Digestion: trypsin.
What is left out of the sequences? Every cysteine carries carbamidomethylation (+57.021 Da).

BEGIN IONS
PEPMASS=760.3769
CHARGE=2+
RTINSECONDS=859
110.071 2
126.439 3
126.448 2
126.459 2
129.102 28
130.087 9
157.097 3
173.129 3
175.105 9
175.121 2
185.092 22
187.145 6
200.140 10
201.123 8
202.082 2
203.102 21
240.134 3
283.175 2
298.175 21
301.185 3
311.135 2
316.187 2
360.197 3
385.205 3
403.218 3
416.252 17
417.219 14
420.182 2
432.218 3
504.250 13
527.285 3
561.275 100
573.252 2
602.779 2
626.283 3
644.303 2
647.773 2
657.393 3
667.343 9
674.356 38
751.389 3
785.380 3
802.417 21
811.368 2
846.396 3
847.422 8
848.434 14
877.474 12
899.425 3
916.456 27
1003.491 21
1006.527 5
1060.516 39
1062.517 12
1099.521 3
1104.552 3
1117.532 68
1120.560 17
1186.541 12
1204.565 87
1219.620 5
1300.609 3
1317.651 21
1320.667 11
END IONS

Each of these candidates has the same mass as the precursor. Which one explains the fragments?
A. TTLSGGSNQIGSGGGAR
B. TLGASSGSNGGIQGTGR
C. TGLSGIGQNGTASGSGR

A, i.e. TTLSGGSNQIGSGGGAR.

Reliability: almost certain
Ion assignments:
  175.121 y1
  360.197 y4
  417.219 y5
  504.250 y6
  561.275 y7
  674.356 y8
  802.417 y9
  916.456 y10
  1003.491 y11
  1060.516 y12
  1117.532 y13
  1204.565 y14
  602.779 y14^2
  1317.651 y15
  203.102 b2
  316.187 b3
  403.218 b4
  846.396 b9
  785.380 y9-17
  899.425 y10-17
  1099.521 y13-18
  1186.541 y14-18
  1300.609 y15-17
  185.092 b2-18
  298.175 b3-18
  385.205 b4-18
  175.105 a2
  173.129 int. LS-28
  201.123 int. LS
  202.082 int. SN